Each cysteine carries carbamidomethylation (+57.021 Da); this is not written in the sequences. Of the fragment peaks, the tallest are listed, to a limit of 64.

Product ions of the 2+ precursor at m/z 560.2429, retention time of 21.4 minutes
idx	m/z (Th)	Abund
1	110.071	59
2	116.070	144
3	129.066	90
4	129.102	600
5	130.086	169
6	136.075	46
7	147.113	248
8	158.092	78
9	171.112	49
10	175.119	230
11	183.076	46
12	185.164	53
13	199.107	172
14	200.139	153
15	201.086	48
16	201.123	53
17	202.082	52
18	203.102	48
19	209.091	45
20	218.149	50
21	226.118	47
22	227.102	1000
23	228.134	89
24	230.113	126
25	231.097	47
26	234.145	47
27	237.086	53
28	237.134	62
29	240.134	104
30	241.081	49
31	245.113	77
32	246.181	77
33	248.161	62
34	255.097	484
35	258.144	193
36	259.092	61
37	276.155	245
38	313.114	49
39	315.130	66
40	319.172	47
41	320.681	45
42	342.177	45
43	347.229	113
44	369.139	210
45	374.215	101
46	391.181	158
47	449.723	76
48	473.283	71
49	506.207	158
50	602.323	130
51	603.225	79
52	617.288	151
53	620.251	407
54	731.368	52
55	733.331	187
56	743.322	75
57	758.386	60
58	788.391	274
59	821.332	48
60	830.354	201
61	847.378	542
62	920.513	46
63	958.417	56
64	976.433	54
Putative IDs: {"[+42.0106]-TENLNDDEK": "99%"}
Mods: acetylation on the N-terminus; Precursor error: -1.4 ppm; Bonds covered: 7 of 8; Residues the ladder does not order: T1-E2
Annotated peaks: {"116.070": "a1", "129.102": "y1-H2O", "130.086": "y1-NH3", "147.113": "y1", "200.139": "int(NL-CO)", "228.134": "int(NL)", "245.113": "a2", "255.097": "b2-H2O", "258.144": "y2-H2O", "276.155": "y2", "342.177": "int(NLN)", "369.139": "b3-H2O", "391.181": "y3", "506.207": "y4", "603.225": "y5-NH3", "620.251": "y5", "733.331": "y6", "830.354": "y7-NH3", "847.378": "y7", "958.417": "y8-H2O"}

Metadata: Species of origin: Homo sapiens. Digestion of the proteins employed trypsin. Spectra were acquired by HCD fragmentation.